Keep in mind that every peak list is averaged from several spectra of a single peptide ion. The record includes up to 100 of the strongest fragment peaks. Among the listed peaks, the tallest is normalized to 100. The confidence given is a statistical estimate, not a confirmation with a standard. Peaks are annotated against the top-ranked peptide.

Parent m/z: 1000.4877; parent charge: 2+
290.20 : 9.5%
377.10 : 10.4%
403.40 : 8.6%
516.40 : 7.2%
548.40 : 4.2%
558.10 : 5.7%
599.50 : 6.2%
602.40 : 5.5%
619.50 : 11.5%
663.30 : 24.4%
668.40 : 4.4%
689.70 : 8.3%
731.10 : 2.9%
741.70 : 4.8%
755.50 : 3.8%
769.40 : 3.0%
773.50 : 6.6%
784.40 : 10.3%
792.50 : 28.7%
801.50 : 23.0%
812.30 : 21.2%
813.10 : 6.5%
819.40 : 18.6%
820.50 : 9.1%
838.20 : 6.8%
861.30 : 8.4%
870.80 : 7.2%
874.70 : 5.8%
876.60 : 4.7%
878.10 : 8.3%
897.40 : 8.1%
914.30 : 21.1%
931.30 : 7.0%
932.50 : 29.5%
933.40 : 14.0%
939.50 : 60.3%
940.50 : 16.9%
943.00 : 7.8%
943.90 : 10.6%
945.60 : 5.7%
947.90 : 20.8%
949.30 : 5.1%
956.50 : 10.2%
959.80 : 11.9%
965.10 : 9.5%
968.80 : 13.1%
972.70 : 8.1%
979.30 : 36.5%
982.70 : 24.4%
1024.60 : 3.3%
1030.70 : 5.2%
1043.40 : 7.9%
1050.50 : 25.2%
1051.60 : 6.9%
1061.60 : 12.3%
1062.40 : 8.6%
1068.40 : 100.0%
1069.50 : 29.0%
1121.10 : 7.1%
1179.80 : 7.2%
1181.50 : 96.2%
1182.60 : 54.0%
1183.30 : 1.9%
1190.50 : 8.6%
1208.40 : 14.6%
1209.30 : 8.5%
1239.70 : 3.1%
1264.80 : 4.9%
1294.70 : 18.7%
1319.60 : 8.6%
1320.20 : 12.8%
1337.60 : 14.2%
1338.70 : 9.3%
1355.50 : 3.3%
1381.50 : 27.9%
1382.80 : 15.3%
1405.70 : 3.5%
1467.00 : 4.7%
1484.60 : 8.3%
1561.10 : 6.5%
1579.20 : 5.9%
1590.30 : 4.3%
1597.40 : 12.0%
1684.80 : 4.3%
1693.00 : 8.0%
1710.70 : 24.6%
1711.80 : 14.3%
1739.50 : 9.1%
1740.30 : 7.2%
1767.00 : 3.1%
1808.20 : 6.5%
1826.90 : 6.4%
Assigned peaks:
1068.40 → y8
1181.50 → y9
939.50 → y7
1182.60 → y9 iso1
932.50 → b8
1069.50 → y8 iso1
792.50 → y6
1381.50 → y11
1050.50 → y8-H2O
1710.70 → b14
663.30 → y5
801.50 → b7-H2O
914.30 → b8-H2O
1294.70 → y10
819.40 → b7
940.50 → y7 iso1
1208.40 → b10
1711.80 → b14 iso1
1337.60 → b11
933.40 → b8 iso1
1061.60 → b9
290.20 → y2
1338.70 → b11 iso1
820.50 → b7 iso1
1062.40 → b9 iso1
403.40 → y3
1190.50 → b10-H2O
1319.60 → b11-H2O
1209.30 → b10 iso1
1484.60 → b12
1043.40 → b9-H2O
516.40 → y4
1051.60 → y8-H2O iso1
602.40 → b5-NH3
Proposed sequence: FIDQDSIIEFEM[Oxidation]LLDR
Assignment confidence: confident
Mods: oxidation on M12
Matched intensity: 62%
Bond coverage: 10 of 15
Protein: Ubiquitin carboxyl-terminal hydrolase 5 (ubp5, Q09879)
Order taken from the database: F1-D5, D15-R16

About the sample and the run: Organism(s): Schizosaccharomyces pombe. The spectra were recorded with CID fragmentation. Expect fragment mass errors of up to 0.5 m/z.